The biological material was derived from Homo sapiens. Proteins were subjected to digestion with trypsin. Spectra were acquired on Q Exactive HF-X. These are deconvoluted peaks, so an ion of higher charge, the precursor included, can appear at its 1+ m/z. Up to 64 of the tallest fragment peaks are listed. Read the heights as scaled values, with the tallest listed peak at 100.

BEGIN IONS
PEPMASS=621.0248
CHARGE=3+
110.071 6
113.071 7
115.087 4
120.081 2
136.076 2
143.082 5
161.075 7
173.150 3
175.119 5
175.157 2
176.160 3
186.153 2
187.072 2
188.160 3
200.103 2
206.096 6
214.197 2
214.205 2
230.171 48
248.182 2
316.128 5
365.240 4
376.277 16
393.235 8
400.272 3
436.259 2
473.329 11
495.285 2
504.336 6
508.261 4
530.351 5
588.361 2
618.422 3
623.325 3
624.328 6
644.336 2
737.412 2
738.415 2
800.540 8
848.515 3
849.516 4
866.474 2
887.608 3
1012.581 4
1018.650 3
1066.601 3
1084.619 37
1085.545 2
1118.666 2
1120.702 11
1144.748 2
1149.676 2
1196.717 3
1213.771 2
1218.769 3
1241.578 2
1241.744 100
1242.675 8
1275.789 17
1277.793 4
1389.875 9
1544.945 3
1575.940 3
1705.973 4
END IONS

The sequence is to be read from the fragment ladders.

In neutral form, the 3+ precursor at m/z 621.0248 has a mass of 1860.053 Da.

y series, C-terminal end first, starting from the mass of water plus a proton (19.018):
y1 376.277: +357.259 = K(+229.16)
y2 473.329: +97.052 = P
y3 530.351: +57.022 = G
y4 887.608: +357.257 = K(+229.16)
y5 1018.650: +131.042 = M
y7 1218.769: +200.119 = perhaps L/I + S, or T + V (order unknown)
y8 1275.789: +57.020 = G
The last y ion falls 585.27 short of MH+, which corresponds to a gap (residues unknown)

Starting from a proton (1.007), the b series reads from the N-terminus:
b2 143.082: +142.075 = a mass that would fit A + A
b3 200.103: +57.021 = G

Given the precursor mass, the b ion at 200.103 and the y ion at 1275.789 break bonds that are 386.18 apart: a gap (residues unknown)

From these steps alone: <gap 142.075>G<gap 386.18>G<gap 200.119>MK[TMT6plex]GPK[TMT6plex].

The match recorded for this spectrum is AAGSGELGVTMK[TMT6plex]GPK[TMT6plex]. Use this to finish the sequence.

142.075: AA, 142.074 by calculation
386.18: SGEL, 386.180 by calculation
200.119: VT, 200.116 by calculation
Total: 1860.054 Da calculated, 1860.053 Da from the precursor.

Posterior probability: 0.99
Interpreted peaks:
intact tag	230.171
y8	1275.789
y1	376.277
y2	473.329
b2	143.082
y3	530.351
a2	115.087
y7	1218.769
y5	1018.650
y4	887.608
b3	200.103